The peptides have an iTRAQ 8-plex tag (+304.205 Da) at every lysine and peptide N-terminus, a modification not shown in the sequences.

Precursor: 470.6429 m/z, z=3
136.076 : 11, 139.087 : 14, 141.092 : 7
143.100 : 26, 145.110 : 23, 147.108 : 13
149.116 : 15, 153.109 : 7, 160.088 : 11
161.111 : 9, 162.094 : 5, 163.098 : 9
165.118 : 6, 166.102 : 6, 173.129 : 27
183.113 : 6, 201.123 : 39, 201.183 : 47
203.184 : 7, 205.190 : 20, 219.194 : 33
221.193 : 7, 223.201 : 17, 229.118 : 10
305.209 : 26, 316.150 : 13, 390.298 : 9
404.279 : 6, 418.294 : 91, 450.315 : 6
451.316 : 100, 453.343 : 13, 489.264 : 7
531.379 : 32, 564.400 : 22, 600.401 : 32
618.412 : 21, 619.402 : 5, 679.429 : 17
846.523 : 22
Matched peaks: {"451.32": "y1 +K", "564.40": "y2 +I", "679.43": "y3 +D", "418.29": "b1 +L", "531.38": "b2 +I", "618.41": "b3 +S", "846.52": "b5 +LD", "600.40": "b3-H2O", "390.30": "a1", "173.13": "internal-IS-CO", "183.11": "internal-IS-H2O", "201.12": "internal-IS", "229.12": "internal-LD", "316.15": "internal-SLD", "305.21": "tag ion"}
Rank 1: LISLDIK
Est. probability: 95%
Mods: only the fixed ones; Formula: C51[13C]14H116N14[15N]2O17; Monoisotopic mass: 1408.9115 Da; Explained intensity: 58%; Bonds covered: 6 of 6; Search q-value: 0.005; Order taken from the database: none

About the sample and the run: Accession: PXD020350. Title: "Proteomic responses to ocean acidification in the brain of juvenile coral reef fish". The sample was obtained from Acanthochromis polyacanthus. Experimental condition: material: whole brain; time: juvenile, 5 weeks old; extract: protein, tryptic peptides, SCX fractionated; mixed channels: control and elevated CO2 (short-term, long-term, inter-generational) for sensitive and tolerant parental phenotypes. Digestion was done with trypsin. Mass spectrometer: Q Exactive HF.